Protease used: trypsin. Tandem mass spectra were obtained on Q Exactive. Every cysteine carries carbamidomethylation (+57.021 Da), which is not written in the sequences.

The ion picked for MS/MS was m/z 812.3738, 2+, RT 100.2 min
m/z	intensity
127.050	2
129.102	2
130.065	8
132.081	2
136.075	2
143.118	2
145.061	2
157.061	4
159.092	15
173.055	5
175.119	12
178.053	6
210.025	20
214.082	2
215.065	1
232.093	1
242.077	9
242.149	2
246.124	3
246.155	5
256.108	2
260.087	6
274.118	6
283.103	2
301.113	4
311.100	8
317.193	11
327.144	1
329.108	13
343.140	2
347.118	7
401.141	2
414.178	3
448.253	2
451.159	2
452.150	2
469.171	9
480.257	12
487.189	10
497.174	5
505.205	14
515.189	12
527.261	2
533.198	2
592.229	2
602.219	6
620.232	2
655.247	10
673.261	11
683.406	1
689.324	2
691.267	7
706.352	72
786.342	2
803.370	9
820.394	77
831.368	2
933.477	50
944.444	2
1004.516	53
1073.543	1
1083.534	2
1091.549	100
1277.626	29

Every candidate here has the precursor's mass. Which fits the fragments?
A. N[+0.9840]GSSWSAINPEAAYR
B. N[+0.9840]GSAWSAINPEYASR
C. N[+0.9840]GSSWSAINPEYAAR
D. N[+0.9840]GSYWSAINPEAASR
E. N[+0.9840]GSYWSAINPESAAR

C fits best.

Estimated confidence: 99%
Labelled peaks:
136.075: immonium Y
145.061: a2
159.092: immonium W
173.055: b2
175.119: y1
232.093: a3
242.077: b3-H2O
246.124: SW-CO internal
246.155: y2
256.108: SW-H2O internal
260.087: b3
274.118: SW internal
317.193: y3
329.108: b4-H2O
347.118: b4
480.257: y4
505.205: a5
515.189: b5-H2O
533.198: b5
602.219: b6-H2O
620.232: b6
673.261: b7-H2O
689.324: y6-NH3
691.267: b7
706.352: y6
786.342: b8-H2O
803.370: precursor-H2O^2
820.394: y7
933.477: y8
1004.516: y9
1073.543: y10-H2O
1091.549: y10
1277.626: y11